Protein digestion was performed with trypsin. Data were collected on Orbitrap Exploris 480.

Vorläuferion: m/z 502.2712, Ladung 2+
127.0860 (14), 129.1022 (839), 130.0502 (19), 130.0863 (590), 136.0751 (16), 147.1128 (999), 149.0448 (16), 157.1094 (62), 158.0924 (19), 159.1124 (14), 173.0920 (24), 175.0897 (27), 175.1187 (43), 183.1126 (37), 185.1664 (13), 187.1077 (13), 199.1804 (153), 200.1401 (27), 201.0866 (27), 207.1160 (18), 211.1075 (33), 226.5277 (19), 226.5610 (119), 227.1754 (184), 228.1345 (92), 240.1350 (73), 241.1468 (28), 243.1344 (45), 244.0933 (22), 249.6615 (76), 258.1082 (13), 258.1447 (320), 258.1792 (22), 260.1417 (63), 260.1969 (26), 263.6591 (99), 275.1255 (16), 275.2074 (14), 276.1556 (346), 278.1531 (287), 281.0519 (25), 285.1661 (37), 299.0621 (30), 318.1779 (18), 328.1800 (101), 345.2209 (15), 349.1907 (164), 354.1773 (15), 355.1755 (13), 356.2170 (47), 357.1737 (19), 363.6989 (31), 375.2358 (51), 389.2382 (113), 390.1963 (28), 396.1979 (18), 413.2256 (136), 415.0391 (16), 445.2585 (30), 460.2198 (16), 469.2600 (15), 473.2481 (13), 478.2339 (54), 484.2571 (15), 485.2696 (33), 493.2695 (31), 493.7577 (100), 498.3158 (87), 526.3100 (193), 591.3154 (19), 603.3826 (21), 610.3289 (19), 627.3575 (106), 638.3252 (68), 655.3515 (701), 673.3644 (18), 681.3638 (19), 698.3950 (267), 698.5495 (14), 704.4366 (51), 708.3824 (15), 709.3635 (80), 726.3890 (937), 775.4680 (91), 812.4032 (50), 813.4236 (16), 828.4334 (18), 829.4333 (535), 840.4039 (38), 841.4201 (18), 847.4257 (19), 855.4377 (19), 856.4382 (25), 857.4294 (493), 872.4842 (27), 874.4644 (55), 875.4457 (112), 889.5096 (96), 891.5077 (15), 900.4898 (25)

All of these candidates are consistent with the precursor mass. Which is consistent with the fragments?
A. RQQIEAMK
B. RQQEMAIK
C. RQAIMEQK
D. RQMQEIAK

A = RQQIEAMK. A count of matched b and y ions gives 15 for A, 7 for B, 4 for C and 4 for D.

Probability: 99%
Assigned peaks:
- 147.1128: y1
- 278.1531: y2
- 349.1907: y3
- 478.2339: y4
- 591.3154: y5
- 847.4257: y7
- 285.1661: b2
- 413.2256: b3
- 526.3100: b4
- 263.6591: b4(2+)
- 655.3515: b5
- 328.1800: b5(2+)
- 726.3890: b6
- 363.6989: b6(2+)
- 857.4294: b7
- 129.1022: y1-H2O
- 130.0863: y1-NH3
- 260.1417: y2-H2O
- 460.2198: y4-H2O
- 396.1979: b3-NH3
- 638.3252: b5-NH3
- 708.3824: b6-H2O
- 709.3635: b6-NH3
- 840.4039: b7-NH3
- 498.3158: a4
- 627.3575: a5
- 698.3950: a6
- 829.4333: a7
- 493.2695: p-H2O(2+)
- 493.7577: p-NH3(2+)
- 173.0920: internal EA-CO
- 201.0866: internal EA
- 243.1344: internal IE